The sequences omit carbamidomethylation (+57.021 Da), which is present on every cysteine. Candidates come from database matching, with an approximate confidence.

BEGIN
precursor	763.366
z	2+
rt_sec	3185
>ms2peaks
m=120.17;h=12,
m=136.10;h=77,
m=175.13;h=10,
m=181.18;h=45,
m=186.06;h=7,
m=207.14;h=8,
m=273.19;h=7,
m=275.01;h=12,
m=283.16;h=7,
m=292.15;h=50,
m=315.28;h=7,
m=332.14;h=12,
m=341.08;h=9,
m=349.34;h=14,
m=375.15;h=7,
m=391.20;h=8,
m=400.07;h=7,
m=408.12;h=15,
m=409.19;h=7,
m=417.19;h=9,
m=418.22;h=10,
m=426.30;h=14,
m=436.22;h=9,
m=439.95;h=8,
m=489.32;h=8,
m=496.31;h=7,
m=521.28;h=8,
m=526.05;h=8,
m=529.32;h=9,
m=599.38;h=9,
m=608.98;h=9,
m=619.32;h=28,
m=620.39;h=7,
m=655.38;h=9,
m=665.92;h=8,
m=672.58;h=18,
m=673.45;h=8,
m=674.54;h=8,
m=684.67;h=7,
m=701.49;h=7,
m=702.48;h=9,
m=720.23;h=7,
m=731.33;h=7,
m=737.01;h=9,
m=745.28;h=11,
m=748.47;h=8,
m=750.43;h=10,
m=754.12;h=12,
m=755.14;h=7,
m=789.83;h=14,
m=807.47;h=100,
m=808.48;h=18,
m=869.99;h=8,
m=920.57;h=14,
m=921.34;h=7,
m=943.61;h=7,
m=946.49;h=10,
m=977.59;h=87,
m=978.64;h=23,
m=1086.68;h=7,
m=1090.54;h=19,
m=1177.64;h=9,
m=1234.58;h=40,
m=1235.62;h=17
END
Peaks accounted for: {"175.13": "y1", "619.32": "y5", "750.43": "y6", "807.47": "y7", "920.57": "y8", "977.59": "y9", "489.32": "y9^2", "1090.54": "y10", "1177.64": "y11", "1234.58": "y12", "292.15": "b2", "349.34": "b3", "436.22": "b4", "417.19": "y3-NH3", "275.01": "b2-NH3", "332.14": "b3-NH3", "418.22": "b4-H2O", "701.49": "b7-H2O", "702.48": "b7-NH3", "946.49": "b10-H2O", "408.12": "a4", "521.28": "a5", "748.47": "a8", "620.39": "y5 isotope", "808.48": "y7 isotope", "978.64": "y9 isotope", "1235.62": "y12 isotope"}
ID: YQGSLGIGMGQMQR
Conf.: firm
Molecular formula: C63H104N20O20S2 | Calculated mass: 1524.7177 Da | Bonds covered: 9 of 13

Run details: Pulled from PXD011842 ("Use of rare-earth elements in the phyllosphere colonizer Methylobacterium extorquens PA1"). Species of origin: Methylorubrum extorquens PA1. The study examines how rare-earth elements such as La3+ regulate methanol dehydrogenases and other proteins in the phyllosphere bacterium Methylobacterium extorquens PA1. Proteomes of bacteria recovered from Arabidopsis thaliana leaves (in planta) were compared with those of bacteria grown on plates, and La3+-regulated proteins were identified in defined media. Conditions of this sample: strain: PA1; material: bacterial cells; setting: in planta (Arabidopsis thaliana phyllosphere). The digesting enzyme was trypsin. The measurements used Orbitrap Fusion as the mass spectrometer and HCD for fragmentation. Fragment tolerance: 0.5 m/z.